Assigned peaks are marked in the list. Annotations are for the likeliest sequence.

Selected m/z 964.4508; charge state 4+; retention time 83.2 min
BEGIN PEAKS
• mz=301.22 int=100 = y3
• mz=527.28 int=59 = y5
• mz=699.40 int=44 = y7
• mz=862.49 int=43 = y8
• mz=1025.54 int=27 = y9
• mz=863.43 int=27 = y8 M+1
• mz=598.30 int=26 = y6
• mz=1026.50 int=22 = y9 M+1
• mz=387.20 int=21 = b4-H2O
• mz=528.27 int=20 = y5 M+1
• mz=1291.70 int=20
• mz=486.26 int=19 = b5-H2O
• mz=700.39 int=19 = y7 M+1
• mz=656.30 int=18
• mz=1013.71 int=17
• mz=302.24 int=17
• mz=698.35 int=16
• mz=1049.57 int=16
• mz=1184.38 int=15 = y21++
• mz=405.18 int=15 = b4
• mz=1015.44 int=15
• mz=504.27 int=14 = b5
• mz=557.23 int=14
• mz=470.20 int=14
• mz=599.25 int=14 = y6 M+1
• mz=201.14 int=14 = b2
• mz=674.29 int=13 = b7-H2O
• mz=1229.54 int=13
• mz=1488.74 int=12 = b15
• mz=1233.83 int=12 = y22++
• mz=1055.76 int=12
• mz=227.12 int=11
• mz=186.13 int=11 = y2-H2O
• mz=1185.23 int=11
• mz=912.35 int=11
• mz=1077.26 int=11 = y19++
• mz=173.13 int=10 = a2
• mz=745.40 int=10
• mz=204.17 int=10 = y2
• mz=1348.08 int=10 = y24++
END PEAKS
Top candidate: VTCTVSTPDGAELDVDVVENHDGTFDIYYTAPEPGK 90%
Matched intensity: 73%; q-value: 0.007; From protein: Filamin-C (FLNC, Q14315); Taxon: Homo sapiens; Observed mass: 3853.774 Da; Order not shown by the fragments: V1-T2, C3-T4, S6-E12, L13-D14, D16-V17, V18-I27, P32-E33, G35-K36

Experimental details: Origin (species): Homo sapiens. Conditions of this sample: material: skeletal muscle biopsy; clinical group: healthy (no neuromuscular disorder); extract: whole tissue protein lysate, tryptic digest. The protein sample was treated with trypsin for digestion. Fragmentation: HCD; instrument: Orbitrap Fusion Lumos. MS2 resolution: low (0.5 m/z tolerance).